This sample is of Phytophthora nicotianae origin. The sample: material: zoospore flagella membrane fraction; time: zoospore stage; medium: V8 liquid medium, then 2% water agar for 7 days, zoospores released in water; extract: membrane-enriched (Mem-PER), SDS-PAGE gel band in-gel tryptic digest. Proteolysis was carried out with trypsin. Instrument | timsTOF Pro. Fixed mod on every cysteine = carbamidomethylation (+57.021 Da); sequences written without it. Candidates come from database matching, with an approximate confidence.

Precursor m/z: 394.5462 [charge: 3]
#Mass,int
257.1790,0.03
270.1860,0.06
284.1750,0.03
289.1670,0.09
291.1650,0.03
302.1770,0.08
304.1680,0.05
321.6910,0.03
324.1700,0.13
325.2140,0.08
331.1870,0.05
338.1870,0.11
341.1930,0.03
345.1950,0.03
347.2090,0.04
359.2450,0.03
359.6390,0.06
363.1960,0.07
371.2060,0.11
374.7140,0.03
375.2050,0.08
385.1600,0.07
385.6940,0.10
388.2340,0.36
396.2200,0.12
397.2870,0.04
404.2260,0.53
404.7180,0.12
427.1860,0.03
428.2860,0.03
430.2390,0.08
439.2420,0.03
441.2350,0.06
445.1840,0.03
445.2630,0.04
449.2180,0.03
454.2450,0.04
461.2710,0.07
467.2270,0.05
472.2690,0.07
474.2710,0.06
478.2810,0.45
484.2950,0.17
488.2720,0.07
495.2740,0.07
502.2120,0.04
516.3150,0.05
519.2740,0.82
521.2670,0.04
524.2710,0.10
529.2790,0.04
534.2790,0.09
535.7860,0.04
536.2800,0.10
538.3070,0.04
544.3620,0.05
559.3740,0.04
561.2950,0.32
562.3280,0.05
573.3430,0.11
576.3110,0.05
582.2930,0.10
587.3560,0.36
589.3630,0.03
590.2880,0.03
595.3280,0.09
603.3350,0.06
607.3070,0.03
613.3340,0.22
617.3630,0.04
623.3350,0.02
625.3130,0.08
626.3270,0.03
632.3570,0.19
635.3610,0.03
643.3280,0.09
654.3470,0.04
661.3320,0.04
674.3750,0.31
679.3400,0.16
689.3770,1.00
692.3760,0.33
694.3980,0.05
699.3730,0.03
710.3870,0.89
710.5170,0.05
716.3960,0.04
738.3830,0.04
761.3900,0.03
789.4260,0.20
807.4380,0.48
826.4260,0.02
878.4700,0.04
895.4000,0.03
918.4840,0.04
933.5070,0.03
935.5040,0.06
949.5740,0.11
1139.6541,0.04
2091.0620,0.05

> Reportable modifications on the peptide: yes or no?
Yes. Reportable: deamidation on Q7.

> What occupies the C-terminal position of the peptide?
K, that is, lysine.

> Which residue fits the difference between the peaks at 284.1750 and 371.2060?
The peaks are 87.0310 apart, matching serine (S) with residue mass 87.0320.

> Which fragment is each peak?
284.1750 = y2; 371.2060 = y3; 484.2950 = y4; 613.3340 = y5; 710.3870 = y6; 807.4380 = y7; 404.2260 = y7++; 878.4700 = y8; 935.5040 = y9; 304.1680 = b3; 375.2050 = b4; 595.3280 = y5-H2O; 692.3760 = y6-H2O; 789.4260 = y7-H2O; 918.4840 = y9-NH3; 454.2450 = b5-H2O; 347.2090 = a4; 338.1870 = internal LSH; 467.2270 = internal Q[+0.9840]LSH; 524.2710 = internal PPQ[+0.9840]LS; 661.3320 = internal PPQ[+0.9840]LSH

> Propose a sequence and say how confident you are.
FVGAPPQ[+0.9840]LSHK
Conf.: 90%
Could also be: -

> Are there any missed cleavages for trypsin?
None.